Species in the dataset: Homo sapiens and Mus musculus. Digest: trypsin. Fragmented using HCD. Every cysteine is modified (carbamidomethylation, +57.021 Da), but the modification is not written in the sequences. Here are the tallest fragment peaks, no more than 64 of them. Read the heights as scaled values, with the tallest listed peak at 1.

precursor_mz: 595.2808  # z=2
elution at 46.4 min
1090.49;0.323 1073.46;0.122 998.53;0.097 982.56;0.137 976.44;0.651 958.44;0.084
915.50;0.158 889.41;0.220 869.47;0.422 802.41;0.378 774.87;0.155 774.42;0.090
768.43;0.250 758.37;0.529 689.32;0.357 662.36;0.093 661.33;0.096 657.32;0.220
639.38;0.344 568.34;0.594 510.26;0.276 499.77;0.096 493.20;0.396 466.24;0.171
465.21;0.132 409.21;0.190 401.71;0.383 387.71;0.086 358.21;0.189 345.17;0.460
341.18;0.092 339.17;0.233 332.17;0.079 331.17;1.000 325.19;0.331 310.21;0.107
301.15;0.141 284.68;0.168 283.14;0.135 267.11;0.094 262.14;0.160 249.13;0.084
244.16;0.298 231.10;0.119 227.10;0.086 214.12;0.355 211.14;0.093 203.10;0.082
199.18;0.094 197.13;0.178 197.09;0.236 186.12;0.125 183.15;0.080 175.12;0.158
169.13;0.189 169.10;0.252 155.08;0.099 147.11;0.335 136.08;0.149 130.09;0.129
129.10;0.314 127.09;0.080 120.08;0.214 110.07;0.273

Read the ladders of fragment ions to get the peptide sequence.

The 2+ precursor ion, m/z 595.2808, has neutral mass 1188.547 Da.

The y ions, taken from the C-terminus, build up from water plus a proton (19.018):
y1 147.11: +128.09 = K
y2 262.14: +115.03 = D
y3 409.21: +147.07 = F
y4 510.26: +101.05 = T
y5 657.32: +147.06 = F
y6 758.37: +101.05 = T
y7 889.41: +131.04 = M
y8 976.44: +87.03 = S
y9 1090.49: +114.05 = N
How far from the last y ion to MH+? 99.06 = V

b series, read from the N-terminus, beginning at a proton (1.007):
b2 214.12: +213.11 = a gap, perhaps G + R, or N + V
b3 301.15: +87.03 = S

Assigned peptide VNSMTFTFDK, theoretical mass 1188.549 Da.

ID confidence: firm
Matched peaks: y1 +K (147.11), y2 +D (262.14), y3 +F (409.21), y4 +T (510.26), y5 +F (657.32), y6 +T (758.37), y7 +M (889.41), y8 +S (976.44), y9 +N (1090.49), b2 +VN (214.12), b3 +S (301.15), y1-H2O (129.10), y1-NH3 (130.09), y8-H2O (958.44), y9-NH3 (1073.46), b2-NH3 (197.09), b3-H2O (283.14), a2 (186.12), imm F (120.08)